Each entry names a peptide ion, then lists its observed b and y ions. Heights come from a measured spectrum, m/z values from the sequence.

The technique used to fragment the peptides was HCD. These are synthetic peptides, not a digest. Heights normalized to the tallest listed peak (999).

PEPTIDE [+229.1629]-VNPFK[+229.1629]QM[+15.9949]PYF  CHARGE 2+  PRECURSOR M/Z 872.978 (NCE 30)
-----
329.150:130 y(2)
329.239:999 b(1)
426.202:460 y(3)
443.282:979 b(2)
522.834:290 b(5)^2
540.334:40 b(3)
573.238:50 y(4)
586.863:919 b(6)^2
651.841:70 y(8)^2
660.381:889 b(7)^2
687.403:100 b(4)
708.907:60 b(8)^2
790.439:330 b(9)^2
1044.661:110 b(5)
1058.554:30 y(6)
1172.719:170 b(6)
1302.675:120 y(8)
1319.755:50 b(7)
1416.718:90 y(9)
-----

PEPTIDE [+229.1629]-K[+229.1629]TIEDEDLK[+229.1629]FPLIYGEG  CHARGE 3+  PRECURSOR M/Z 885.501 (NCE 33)
-----
205.082:103 y(2)
262.103:207 y(3)
294.218:34 b(1)^2
344.742:69 b(2)^2
401.284:138 b(3)^2
425.167:310 y(4)
465.805:207 b(4)^2
523.318:758 b(5)^2
538.251:69 y(5)
587.840:172 b(6)^2
645.353:896 b(7)^2
701.895:172 b(8)^2
748.388:207 y(7)
801.560:34 b(3)
880.524:999 b(9)^2
895.456:103 y(8)
930.602:34 b(4)
954.058:896 b(10)^2
1002.585:138 b(11)^2
1045.629:344 b(5)
1059.127:896 b(12)^2
1115.669:482 b(13)^2
1197.200:103 b(14)^2
1225.711:69 b(15)^2
1289.699:172 b(7)
1402.783:34 b(8)
-----

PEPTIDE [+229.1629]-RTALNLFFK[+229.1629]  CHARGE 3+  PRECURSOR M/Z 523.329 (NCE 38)
-----
193.639:6 b(1)^2
244.163:8 b(2)^2
262.176:8 y(2)^2
279.682:14 b(3)^2
335.710:4 y(3)^2
336.224:18 b(4)^2
376.276:162 y(1)
386.271:8 b(1)
393.245:203 b(5)^2
449.787:112 b(6)^2
523.321:999 b(7)^2
541.334:55 y(7)^2
558.356:10 b(3)
596.856:14 b(8)^2
670.413:160 y(3)
783.497:24 y(4)
785.483:69 b(5)
897.540:8 y(5)
898.567:32 b(6)
1045.636:14 b(7)
1081.661:2 y(7)
1182.708:2 y(8)
1192.704:4 b(8)
-----

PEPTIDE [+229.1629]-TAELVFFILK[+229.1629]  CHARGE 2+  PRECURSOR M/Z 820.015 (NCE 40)
-----
331.218:350 b(1)
376.276:749 y(1)
402.255:280 b(2)
489.360:579 y(2)
531.298:999 b(3)
602.444:280 y(3)
644.382:839 b(4)
743.450:729 b(5)
749.512:260 y(4)
890.518:470 b(6)
896.581:300 y(5)
995.649:120 y(6)
1037.587:240 b(7)
1108.733:60 y(7)
1150.671:100 b(8)
1237.776:20 y(8)
1263.755:30 b(9)
1308.813:20 y(9)
-----

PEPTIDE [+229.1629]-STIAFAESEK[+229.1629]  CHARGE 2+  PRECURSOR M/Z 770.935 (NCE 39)
-----
317.202:569 b(1)
376.276:699 y(1)
418.250:999 b(2)
505.318:190 y(2)
531.334:659 b(3)
592.350:470 y(3)
602.371:779 b(4)
721.393:200 y(4)
749.440:360 b(5)
792.430:270 y(5)
820.477:200 b(6)
939.498:220 y(6)
949.519:160 b(7)
1010.536:240 y(7)
1036.551:50 b(8)
1123.620:60 y(8)
1165.594:30 b(9)
1224.667:50 y(9)
-----

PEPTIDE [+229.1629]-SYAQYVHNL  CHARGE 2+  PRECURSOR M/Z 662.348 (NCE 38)
-----
246.145:70 y(2)
317.202:80 b(1)
383.204:240 y(3)
480.266:140 b(2)
482.272:10 y(4)
539.780:90 b(7)^2
551.303:290 b(3)
596.801:40 b(8)^2
679.361:999 b(4)
842.425:819 b(5)
941.493:410 b(6)
-----